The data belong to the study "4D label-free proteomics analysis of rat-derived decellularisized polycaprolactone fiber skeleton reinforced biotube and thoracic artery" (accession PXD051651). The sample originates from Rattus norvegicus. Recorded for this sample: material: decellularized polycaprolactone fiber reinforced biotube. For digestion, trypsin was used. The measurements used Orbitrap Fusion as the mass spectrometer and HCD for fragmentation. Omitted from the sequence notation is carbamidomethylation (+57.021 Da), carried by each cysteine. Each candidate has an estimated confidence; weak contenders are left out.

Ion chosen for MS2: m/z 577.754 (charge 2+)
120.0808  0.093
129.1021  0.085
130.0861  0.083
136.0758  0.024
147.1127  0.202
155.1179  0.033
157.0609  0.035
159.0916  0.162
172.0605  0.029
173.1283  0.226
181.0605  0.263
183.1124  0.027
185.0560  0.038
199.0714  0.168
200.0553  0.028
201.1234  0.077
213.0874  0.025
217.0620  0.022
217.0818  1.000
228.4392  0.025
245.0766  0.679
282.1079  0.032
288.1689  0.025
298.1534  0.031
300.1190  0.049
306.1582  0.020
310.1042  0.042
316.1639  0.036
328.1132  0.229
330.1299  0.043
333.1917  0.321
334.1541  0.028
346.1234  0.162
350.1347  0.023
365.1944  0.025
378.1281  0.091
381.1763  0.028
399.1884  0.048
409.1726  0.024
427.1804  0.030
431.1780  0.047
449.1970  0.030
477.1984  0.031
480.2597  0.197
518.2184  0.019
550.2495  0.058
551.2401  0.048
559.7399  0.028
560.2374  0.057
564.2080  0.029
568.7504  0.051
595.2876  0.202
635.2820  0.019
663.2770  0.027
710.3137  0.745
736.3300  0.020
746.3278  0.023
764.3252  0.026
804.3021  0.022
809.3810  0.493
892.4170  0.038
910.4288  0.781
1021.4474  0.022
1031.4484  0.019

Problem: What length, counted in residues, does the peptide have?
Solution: It has 9 residues.

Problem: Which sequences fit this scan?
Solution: DETVDDFWK
Probability correct: 99%
Could also be: none

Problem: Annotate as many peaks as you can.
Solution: 120.08 [F immonium], 129.10 [y1-H2O], 130.09 [y1-NH3], 147.11 [y1], 159.09 [W immonium], 173.13 [internal TV-CO], 183.11 [internal TV-H2O], 201.12 [internal TV], 217.08 [a2], 245.08 [b2], 306.16 [internal FW-CO], 316.16 [y2-NH3], 328.11 [b3-H2O], 330.13 [internal VDD], 333.19 [y2], 334.15 [internal FW], 346.12 [b3], 378.13 [internal DDF], 427.18 [b4-H2O], 431.18 [internal TVDD], 477.20 [internal VDDF], 480.26 [y3], 564.21 [internal DDFW], 568.75 [precursor-H2O++], 595.29 [y4], 710.31 [y5], 804.30 [b7-H2O], 809.38 [y6], 892.42 [y7-H2O], 910.43 [y7]

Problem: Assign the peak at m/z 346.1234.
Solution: The annotation at m/z 346.1234 is b3, which stands for the first 3 residues (DET), charge 1+.

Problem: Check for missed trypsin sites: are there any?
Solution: No site was missed.

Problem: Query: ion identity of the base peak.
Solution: The signal at m/z 217.0818 is annotated a2: the first 2 residues (DE), charge 1+, minus CO.